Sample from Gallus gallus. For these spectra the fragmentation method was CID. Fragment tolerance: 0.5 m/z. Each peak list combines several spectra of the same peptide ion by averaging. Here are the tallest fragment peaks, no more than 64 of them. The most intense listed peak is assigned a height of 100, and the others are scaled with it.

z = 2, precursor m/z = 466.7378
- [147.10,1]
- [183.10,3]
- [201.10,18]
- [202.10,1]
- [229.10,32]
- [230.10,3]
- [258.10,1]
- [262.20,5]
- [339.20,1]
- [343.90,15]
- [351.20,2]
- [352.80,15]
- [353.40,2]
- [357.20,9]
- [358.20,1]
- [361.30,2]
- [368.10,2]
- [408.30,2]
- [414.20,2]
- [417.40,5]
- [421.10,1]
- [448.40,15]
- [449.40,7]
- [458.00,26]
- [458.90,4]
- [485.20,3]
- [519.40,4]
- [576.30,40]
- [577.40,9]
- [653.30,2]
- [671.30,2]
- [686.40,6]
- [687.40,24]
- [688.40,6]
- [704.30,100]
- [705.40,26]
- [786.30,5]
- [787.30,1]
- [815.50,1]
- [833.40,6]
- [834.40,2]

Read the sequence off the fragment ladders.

The uncharged mass of the precursor at m/z 466.7378 (2+) is 931.461 Da.

y ladder, starting at 19.018 for water plus a proton, read from the C-terminus:
y1 147.10: +128.08 = K/Q
y2 262.20: +115.10 = D
y3 361.30: +99.10 = V
y4 448.40: +87.10 = S
y5 519.40: +71.00 = A
y6 576.30: +56.90 = G
y7 704.30: +128.00 = K/Q
y8 833.40: +129.10 = E
What remains between the final y ion and the whole peptide (MH+)? 99.07 = V

Reading from the N-terminal end, the b series starts at a proton (1.007):
b2 229.10: +228.09 = a gap that may be D + L/I, or E + V, or M + P, or N + N (this step gives no order)
b3 357.20: +128.10 = K/Q
b4 414.20: +57.00 = G
b5 485.20: +71.00 = A
b? 671.30: +186.10 = a gap that may be W, or A + D, or E + G, or S + V (this step gives no order)
b? 786.30: +115.00 = D
From the final b ion to the whole peptide (MH+ minus water): 128.16 = K/Q

We match the spectrum to VEQGASVDK, calculated mass 931.461 Da. The steps do not tell K from Q, so the letters chosen there are not shown by the ladders.

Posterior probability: 99%
Identified fragments: 147.10 [y1+], 262.20 [y2+], 361.30 [y3+], 448.40 [y4+], 519.40 [y5+], 576.30 [y6+], 704.30 [y7+], 352.80 [y7++], 833.40 [y8+], 417.40 [y8++], 229.10 [b2+], 357.20 [b3+], 414.20 [b4+], 485.20 [b5+], 671.30 [b7+], 786.30 [b8+], 686.40 [y7-H2O+], 687.40 [y7-NH3+], 343.90 [y7-H2O++], 408.30 [y8-H2O++], 339.20 [b3-H2O+], 653.30 [b7-H2O+], 201.10 [a2+], 458.00 [precursor-H2O++], 358.20 [b3+ isotope], 577.40 [y6+ isotope], 688.40 [y7-NH3+ isotope], 705.40 [y7+ isotope], 787.30 [b8+ isotope], 834.40 [y8+ isotope]